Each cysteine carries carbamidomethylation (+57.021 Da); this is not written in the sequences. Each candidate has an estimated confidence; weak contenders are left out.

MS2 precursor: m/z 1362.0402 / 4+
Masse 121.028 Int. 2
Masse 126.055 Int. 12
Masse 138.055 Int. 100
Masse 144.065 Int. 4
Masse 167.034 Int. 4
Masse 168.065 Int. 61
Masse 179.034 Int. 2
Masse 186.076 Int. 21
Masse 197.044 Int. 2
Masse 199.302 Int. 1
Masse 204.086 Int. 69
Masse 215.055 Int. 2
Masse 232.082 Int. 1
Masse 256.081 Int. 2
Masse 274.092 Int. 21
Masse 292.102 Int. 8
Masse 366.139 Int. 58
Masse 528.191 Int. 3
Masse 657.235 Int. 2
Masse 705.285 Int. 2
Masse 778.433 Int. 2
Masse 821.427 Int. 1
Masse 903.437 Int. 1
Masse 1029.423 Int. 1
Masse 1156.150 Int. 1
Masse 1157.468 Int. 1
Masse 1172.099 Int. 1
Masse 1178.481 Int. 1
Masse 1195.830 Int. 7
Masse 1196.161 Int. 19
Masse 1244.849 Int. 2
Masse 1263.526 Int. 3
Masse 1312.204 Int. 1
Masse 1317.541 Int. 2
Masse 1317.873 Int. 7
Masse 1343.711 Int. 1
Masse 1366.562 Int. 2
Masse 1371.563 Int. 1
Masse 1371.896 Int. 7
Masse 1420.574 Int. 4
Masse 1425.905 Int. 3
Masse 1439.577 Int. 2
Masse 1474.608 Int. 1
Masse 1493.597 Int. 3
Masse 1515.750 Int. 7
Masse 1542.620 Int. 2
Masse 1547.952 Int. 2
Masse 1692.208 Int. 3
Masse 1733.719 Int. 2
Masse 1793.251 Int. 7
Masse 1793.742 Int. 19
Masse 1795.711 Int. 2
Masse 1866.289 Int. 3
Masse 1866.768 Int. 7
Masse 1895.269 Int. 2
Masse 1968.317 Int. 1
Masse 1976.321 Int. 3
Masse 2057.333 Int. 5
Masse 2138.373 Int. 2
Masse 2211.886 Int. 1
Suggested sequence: no confident match

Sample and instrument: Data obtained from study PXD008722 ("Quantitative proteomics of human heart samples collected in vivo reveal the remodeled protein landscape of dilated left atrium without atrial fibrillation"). The sample was taken from Homo sapiens. Digest: trypsin. Spectra were acquired by HCD fragmentation; the instrument was Q Exactive.